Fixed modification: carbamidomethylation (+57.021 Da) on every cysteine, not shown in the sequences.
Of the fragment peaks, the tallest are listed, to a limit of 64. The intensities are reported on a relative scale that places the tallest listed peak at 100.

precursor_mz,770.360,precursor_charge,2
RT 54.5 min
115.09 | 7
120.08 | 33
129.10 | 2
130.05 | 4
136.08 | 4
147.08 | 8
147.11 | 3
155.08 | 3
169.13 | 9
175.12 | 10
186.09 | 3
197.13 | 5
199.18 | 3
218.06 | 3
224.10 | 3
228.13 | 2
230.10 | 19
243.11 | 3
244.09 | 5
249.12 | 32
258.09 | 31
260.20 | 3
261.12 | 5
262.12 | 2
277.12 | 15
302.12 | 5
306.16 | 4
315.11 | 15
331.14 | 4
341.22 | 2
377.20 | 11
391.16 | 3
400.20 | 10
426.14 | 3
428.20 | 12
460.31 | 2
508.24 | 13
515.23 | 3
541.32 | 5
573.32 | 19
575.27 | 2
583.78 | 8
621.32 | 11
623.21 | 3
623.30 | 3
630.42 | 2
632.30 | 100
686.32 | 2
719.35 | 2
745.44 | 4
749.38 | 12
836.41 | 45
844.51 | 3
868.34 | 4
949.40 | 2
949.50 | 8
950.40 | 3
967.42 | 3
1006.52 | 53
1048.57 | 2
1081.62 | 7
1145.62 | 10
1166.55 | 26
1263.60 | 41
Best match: FEPCGLSQLMAMR
Conf.: high
Other contenders: n/a
Formula: C65H106N18O19S3
Source protein: Glycogen synthase 1 (glgA1, P74521)
Location: 357-369
Residues whose order the peaks leave open: F1-E2
Assignments:
115.09 | 7 [unknown]
120.08 | 33 [F immonium]
129.10 | 2 [unknown]
130.05 | 4 [unknown]
136.08 | 4 [unknown]
147.08 | 8 [unknown]
147.11 | 3 [unknown]
155.08 | 3 [unknown]
169.13 | 9 [unknown]
175.12 | 10 [y1]
186.09 | 3 [unknown]
197.13 | 5 [unknown]
199.18 | 3 [unknown]
218.06 | 3 [int. CG]
224.10 | 3 [unknown]
228.13 | 2 [unknown]
230.10 | 19 [int. PC-CO]
243.11 | 3 [unknown]
244.09 | 5 [unknown]
249.12 | 32 [a2]
258.09 | 31 [int. PC]
260.20 | 3 [unknown]
261.12 | 5 [unknown]
262.12 | 2 [unknown]
277.12 | 15 [b2]
302.12 | 5 [unknown]
306.16 | 4 [y2]
315.11 | 15 [int. PCG]
331.14 | 4 [int. CGL]
341.22 | 2 [unknown]
377.20 | 11 [y3]
391.16 | 3 [unknown]
400.20 | 10 [unknown]
426.14 | 3 [unknown]
428.20 | 12 [int. PCGL]
460.31 | 2 [unknown]
508.24 | 13 [y4]
515.23 | 3 [int. PCGLS]
541.32 | 5 [unknown]
573.32 | 19 [unknown]
575.27 | 2 [y10-NH3²⁺]
583.78 | 8 [y10²⁺]
621.32 | 11 [y5]
623.21 | 3 [unknown]
623.30 | 3 [y11-H2O²⁺]
630.42 | 2 [unknown]
632.30 | 100 [y11²⁺]
686.32 | 2 [unknown]
719.35 | 2 [unknown]
745.44 | 4 [unknown]
749.38 | 12 [y6]
836.41 | 45 [y7]
844.51 | 3 [unknown]
868.34 | 4 [unknown]
949.40 | 2 [unknown]
949.50 | 8 [y8]
950.40 | 3 [unknown]
967.42 | 3 [unknown]
1006.52 | 53 [y9]
1048.57 | 2 [unknown]
1081.62 | 7 [unknown]
1145.62 | 10 [unknown]
1166.55 | 26 [y10]
1263.60 | 41 [y11]
Probable second peptide in the scan: EM[Oxidation]YNSLNVPVPGM[Oxidation]VDAVTVLK (3+), giving 147.11 (y1), 260.20 (y2), 460.31 (y4), 630.42 (y6), 745.44 (y7), 844.51 (y8), 967.42 (b8), 1048.57 (y10), 1145.62 (y11)

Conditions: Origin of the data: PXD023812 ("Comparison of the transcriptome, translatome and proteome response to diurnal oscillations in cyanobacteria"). The biological material was derived from Synechocystis sp. PCC 6803 substr. GT-I. Experimental condition: strain: PCC 6803 substrain GT-I; material: cells; medium: BG-11; setting: turbidostat photobioreactor, artificial day-night light regime, 7% CO2. The digesting enzyme was trypsin. Peptides were fragmented with HCD and the spectra were recorded on Q Exactive HF.